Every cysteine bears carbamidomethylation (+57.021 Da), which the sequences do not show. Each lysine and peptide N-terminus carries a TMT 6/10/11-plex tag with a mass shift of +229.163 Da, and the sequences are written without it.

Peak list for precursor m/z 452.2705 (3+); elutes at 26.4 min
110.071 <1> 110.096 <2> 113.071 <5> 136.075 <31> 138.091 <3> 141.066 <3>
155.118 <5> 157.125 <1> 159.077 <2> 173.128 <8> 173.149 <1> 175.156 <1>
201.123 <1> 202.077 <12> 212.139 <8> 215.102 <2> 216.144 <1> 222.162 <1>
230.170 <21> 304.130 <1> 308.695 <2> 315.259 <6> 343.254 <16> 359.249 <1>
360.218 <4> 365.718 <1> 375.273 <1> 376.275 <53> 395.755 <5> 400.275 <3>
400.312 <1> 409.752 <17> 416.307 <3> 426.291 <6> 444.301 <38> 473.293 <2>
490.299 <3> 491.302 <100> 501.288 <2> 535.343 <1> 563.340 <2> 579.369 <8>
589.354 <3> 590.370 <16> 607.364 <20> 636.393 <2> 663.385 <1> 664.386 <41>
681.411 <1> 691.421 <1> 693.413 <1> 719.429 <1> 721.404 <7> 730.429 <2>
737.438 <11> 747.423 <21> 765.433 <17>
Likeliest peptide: LTYGTVDK [almost certain]
Modified residues: only the fixed ones
Chemical formula: C56[13C]8H105N11[15N]2O18
Error: -1.0 ppm
Bond coverage: 7 of 7
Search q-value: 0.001
Order taken from the database: none
What each peak is:
491.302	y2
376.275	y1
664.386	b4
444.301	b2
136.075	imm Y
230.170	whole tag
747.423	b5-H2O
607.364	b3
765.433	b5
590.370	y3
343.254	b1
737.438	a5
579.369	a3
173.128	internal-TV-CO
315.259	a1
426.291	b2-H2O
589.354	b3-H2O
141.066	internal-GT-H2O
416.307	a2
473.293	y2-H2O
636.393	a4
730.429	y5-H2O
215.102	internal-VD
159.077	internal-GT
691.421	y4
201.123	internal-TV
365.718	y5-H2O++
359.249	y1-NH3

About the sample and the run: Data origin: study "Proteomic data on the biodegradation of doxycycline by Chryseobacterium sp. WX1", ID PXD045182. The biological material was derived from Chryseobacterium sp. P567. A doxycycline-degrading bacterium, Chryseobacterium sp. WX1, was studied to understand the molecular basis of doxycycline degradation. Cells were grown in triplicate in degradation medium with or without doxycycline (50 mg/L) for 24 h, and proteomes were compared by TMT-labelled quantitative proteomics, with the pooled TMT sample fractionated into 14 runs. Enzymatic digestion was performed using trypsin. Fragmentation by HCD; spectra measured on Orbitrap Exploris 480.